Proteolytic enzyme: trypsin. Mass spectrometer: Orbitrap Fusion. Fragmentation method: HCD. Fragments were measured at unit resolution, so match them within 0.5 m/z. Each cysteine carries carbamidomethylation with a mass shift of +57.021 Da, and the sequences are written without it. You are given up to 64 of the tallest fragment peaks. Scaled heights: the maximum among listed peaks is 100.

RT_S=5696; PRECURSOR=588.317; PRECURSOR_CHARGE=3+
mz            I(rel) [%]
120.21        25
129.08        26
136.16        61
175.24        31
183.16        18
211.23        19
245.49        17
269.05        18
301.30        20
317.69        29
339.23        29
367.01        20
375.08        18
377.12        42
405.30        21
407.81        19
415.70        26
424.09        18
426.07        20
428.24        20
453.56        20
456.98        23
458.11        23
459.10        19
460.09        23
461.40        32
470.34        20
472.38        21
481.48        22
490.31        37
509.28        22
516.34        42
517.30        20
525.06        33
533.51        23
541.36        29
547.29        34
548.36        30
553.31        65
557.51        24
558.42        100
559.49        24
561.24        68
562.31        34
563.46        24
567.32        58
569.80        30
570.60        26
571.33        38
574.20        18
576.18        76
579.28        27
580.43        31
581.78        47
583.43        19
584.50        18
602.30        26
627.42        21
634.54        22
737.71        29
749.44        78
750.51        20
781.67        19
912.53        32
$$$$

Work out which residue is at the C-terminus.
R, that is, arginine.

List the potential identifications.
GAPLIGVTAAYGMALAMR 0.99

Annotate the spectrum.
y1 175.24 | y3 377.12 | y4 490.31 | y5 561.24 | y7 749.44 | y8 912.53 | y8^2 456.98 | b2 129.08 | b4 339.23 | b6 509.28 | y4-H2O 472.38 | immonium Y 136.16 | y7 13C 750.51

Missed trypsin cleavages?
Missed cleavages: none.

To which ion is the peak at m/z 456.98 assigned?
m/z 456.98, ion y8^2, the last 8 residues (YGMALAMR), charge 2+.